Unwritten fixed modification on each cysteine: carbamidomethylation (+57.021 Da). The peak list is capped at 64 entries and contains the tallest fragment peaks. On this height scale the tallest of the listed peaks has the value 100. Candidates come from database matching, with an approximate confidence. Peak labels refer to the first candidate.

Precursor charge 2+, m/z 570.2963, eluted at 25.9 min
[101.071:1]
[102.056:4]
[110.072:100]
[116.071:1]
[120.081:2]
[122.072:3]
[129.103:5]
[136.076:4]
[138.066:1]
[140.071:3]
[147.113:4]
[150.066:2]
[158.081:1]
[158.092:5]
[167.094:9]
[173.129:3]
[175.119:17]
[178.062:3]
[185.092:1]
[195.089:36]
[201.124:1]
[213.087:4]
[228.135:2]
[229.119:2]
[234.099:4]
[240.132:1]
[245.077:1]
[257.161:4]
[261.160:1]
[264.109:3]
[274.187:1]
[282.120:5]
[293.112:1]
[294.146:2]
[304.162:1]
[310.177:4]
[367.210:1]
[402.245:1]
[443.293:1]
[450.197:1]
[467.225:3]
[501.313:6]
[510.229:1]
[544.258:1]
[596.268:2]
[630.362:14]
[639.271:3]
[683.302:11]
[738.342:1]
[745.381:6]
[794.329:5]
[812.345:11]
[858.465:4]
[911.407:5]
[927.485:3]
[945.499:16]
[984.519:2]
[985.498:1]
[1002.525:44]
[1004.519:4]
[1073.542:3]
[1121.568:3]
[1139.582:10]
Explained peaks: immonium H = 110.072 | y9 = 1002.525 | b2 = 195.089 | y1 = 175.119 | y8 = 945.499 | y5 = 630.362 | precursor = 1139.582 | a2 = 167.094 | y6 = 745.381 | y4 = 501.313 | y1-NH3 = 158.092 | b3 = 282.120 | immonium E = 102.056 | y2-NH3 = 257.161 | y7 = 858.465 | b6 = 639.271 | y8-H2O = 927.485 | internal SL-CO = 173.129 | b3-H2O = 264.109 | internal LD = 229.119 | y9-H2O = 984.519 | internal VQ = 228.135 | internal SL = 201.124 | y9-NH3 = 985.498 | y3 = 402.245 | b5 = 510.229 | immonium Q = 101.071 | y2 = 274.187 | internal DE = 245.077 | b7 = 738.342
Candidate peptides:
1. HGSLDEVQVR - 99%
Modified residues: none; Formula: C47H78N16O17; Monoisotopic mass: 1138.5731 Da; Precursor mass error: +4.4 ppm; Matched intensity: 76%; Backbone bonds with an ion: 9 of 9
Looks chimeric with: ETVESEYER [z=2] - y2 = 304.162 | y3 = 467.225 | y4 = 596.268 | y5 = 683.302 | y6 = 812.345 | y7 = 911.407

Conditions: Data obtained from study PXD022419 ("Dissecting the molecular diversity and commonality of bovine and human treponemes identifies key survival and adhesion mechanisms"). Cell pellets lysed in SDS/DTT with heating and sonication, FASP digestion with trypsin, desalted; nanoLC on a 50 cm C18 column with a 90 min gradient; Q Exactive data-dependent top-10 HCD. The sample: material: cell pellet. The digest was prepared with trypsin. The peptides were measured on Q Exactive.